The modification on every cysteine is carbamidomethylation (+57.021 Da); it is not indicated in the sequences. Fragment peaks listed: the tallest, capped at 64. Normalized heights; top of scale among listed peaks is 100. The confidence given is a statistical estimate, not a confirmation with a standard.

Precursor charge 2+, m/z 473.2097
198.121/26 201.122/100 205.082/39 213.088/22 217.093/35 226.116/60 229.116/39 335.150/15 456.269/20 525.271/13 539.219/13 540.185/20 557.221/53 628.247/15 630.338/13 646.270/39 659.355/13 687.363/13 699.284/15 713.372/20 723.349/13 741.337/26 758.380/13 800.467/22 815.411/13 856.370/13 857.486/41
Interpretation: DLAPQSEDA
Probability: 0.98
Next best: nothing close
Elemental formula: C38H60N10O18
Calculated mass: 944.4087 Da
Explained intensity: 49%
Bond coverage: 5 of 8
Order not fixed by the main ion series: D1-L2, P4-Q5, S6-E7
What each peak is: 201.122 a2, 205.082 y2, 229.116 b2, 525.271 b5, 557.221 internal-PQSED, 628.247 y6-H2O, 646.270 y6, 699.284 y7-H2O, 741.337 b7, 856.370 b8

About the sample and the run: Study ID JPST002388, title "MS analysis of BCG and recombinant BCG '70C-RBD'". Sample details: organism: Mycobacterium bovis BCG; medium: Sauton medium; extract: SDS-PAGE gel band, in-gel trypsin digest. The enzyme used for digestion was trypsin. Measured on TripleTOF 5600.